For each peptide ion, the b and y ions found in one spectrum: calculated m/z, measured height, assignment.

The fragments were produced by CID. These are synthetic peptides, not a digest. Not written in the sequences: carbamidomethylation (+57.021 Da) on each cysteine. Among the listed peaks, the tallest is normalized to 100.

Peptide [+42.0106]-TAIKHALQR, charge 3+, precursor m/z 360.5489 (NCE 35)
175.119 20 y1
208.634 1 y3++
215.103 2 b2
228.644 1 b4++
244.153 6 y4++
297.174 12 b5++
303.178 16 y2
312.682 100 y5++
328.187 7 b3
332.692 12 b6++
376.730 20 y6++
389.235 2 b7++
416.262 14 y3
433.272 22 y7++
453.264 2 b8++
456.282 3 b4
468.791 83 y8++
487.299 14 y4
593.341 3 b5
624.358 10 y5

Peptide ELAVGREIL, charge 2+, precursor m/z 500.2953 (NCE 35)
243.134 13 b2
245.186 5 y2
313.685 2 b6++
314.171 12 b3
343.713 11 y6++
378.206 3 b7++
379.232 15 y7++
413.239 13 b4
434.748 63 b8++
435.774 18 y8++
470.261 2 b5
530.330 3 y4
587.351 100 y5
626.362 3 b6
686.420 26 y6
755.405 9 b7
757.457 32 y7
868.489 16 b8

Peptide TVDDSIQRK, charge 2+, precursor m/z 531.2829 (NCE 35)
201.123 15 b2
303.214 10 y2
316.150 18 b3
373.711 27 y6++
431.272 100 y3
458.230 4 b8++
480.759 14 y8++
518.209 2 b5
544.357 9 y4
631.293 39 b6
746.416 22 y6
861.442 64 y7
915.453 8 b8

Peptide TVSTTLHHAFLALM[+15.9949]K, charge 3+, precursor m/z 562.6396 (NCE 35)
201.123 5 b2
474.749 1 b9++
490.251 1 b5
542.292 3 y9++
548.283 2 b10++
598.834 2 y10++
649.358 2 y11++
699.882 4 y12++
743.398 100 y13++
770.403 1 b14++

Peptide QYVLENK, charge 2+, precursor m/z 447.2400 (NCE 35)
147.113 83 y1
252.145 3 y4++
261.156 42 y2
292.129 6 b2
301.679 10 y5++
383.211 9 y6++
390.198 100 y3
391.198 26 b3
503.282 67 y4
504.282 17 b4
602.351 20 y5
633.324 24 b5
747.367 21 b6
765.414 8 y6

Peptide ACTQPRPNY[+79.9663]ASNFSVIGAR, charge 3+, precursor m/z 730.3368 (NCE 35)
232.075 5 b2
246.156 2 y2
303.178 13 y3
333.123 2 b3
357.671 2 b6++
375.219 1 y7++
416.262 28 y4
432.240 2 y8++
461.181 5 b4
463.219 1 b8++
475.756 4 y9++
511.275 2 y10++
515.330 25 y5
558.234 2 b5
584.734 10 b9++
602.362 58 y6
620.252 15 b10++
632.790 2 y11++
663.768 18 b11++
689.811 5 y12++
714.335 20 b6
720.790 25 b12++
738.338 4 y13++
749.430 28 y7
794.324 49 b13++
811.388 2 b7
816.388 7 y14++
837.840 13 b14++
863.473 18 y8
864.914 100 y15++
887.374 17 b15++
925.431 3 b8
928.944 2 y16++
943.916 21 b16++
950.505 20 y9
972.427 8 b17++
979.468 72 y17++
1007.946 5 b18++
1021.543 7 y10
1059.483 1 y18++
1239.498 3 b10
1326.530 2 b11

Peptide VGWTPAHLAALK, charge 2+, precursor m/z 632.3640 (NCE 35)
260.197 3 y2
331.234 2 y3
343.176 6 b3
402.271 3 y4
410.756 8 y8++
444.224 17 b4
461.279 8 y9++
467.251 4 b9++
515.355 4 y5
554.319 14 y10++
559.311 3 b11++
582.830 19 y11++
652.414 4 y6
723.451 4 y7
749.373 2 b7
820.504 100 y8
862.457 3 b8
921.552 21 y9
933.494 3 b9
1004.531 4 b10
1107.631 1 y10
1117.615 7 b11

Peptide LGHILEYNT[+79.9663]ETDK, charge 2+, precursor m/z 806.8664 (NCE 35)
262.140 5 y2
308.172 46 b3
332.195 1 b6++
363.187 14 y3
394.147 5 y6++
413.727 4 b7++
421.256 45 b4
470.748 1 b8++
492.230 40 y4
534.340 61 b5
540.200 4 y8++
561.255 3 b9++
596.742 6 y9++
625.776 8 b10++
653.284 2 y10++
663.382 55 b6
673.244 84 y5
676.300 5 b11++
721.814 100 y11++
733.814 6 b12++
750.324 34 y12++
787.287 12 y6
826.446 24 b7
940.489 16 b8
950.350 41 y7
1079.393 26 y8
1121.503 2 b9
1192.477 73 y9
1250.545 8 b10
1305.561 22 y10
1351.593 4 b11
1442.620 1 y11
1466.620 8 b12

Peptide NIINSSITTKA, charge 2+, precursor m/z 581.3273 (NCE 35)
218.150 3 y2
228.134 24 b2
319.198 4 y3
341.218 20 b3
411.222 1 y8++
420.245 15 y4
455.261 6 b4
467.764 5 y9++
524.306 6 y10++
533.329 5 y5
536.803 39 b10++
542.293 7 b5
620.361 7 y6
629.325 3 b6
707.393 16 y7
742.409 8 b7
821.436 50 y8
843.457 5 b8
934.520 100 y9
944.505 9 b9

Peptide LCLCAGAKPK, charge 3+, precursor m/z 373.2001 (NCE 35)
244.166 4 y2
250.663 4 y5++
274.122 28 b2
286.182 3 y6++
366.197 6 y7++
387.206 2 b3
422.739 93 y8++
443.298 4 y4
500.319 13 y5
502.754 100 y9++
547.237 7 b4
571.356 14 y6
731.387 3 y7

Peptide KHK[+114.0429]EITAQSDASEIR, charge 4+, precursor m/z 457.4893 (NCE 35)
175.119 5 y1
209.126 1 y3++
250.813 2 b5+++
252.642 13 y4++
254.653 1 b3++
288.203 41 y2
319.174 3 b4++
345.674 8 y6++
350.861 43 b8+++
375.716 8 b5++
379.872 22 b9+++
389.190 9 y7++
417.246 50 y3
418.214 62 b10+++
426.240 8 b6++
441.893 100 b11+++
461.759 8 b7++
470.904 20 b12+++
488.738 2 y9++
504.278 63 y4
508.299 25 b3
513.918 10 b13+++
521.265 3 y13+++
525.788 41 b8++
539.262 1 y10++
551.613 6 b14+++
566.952 3 y14+++
569.304 11 b9++
575.315 35 y5
626.818 66 b10++
637.342 3 b4
660.326 2 y12++
662.336 17 b11++
690.342 6 y6
705.852 2 b12++
770.374 2 b13++
777.374 7 y7

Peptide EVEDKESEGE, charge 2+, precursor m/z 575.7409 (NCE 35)
205.082 64 y2
229.118 11 b2
334.124 25 y3
339.651 21 y6++
365.666 21 b6++
421.157 29 y4
461.685 64 y8++
473.704 11 b8++
511.220 29 y9++
550.199 89 y5
678.294 25 y6
730.325 4 b6
793.321 100 y7
922.364 86 y8
946.400 32 b8
1003.421 7 b9
1021.432 7 y9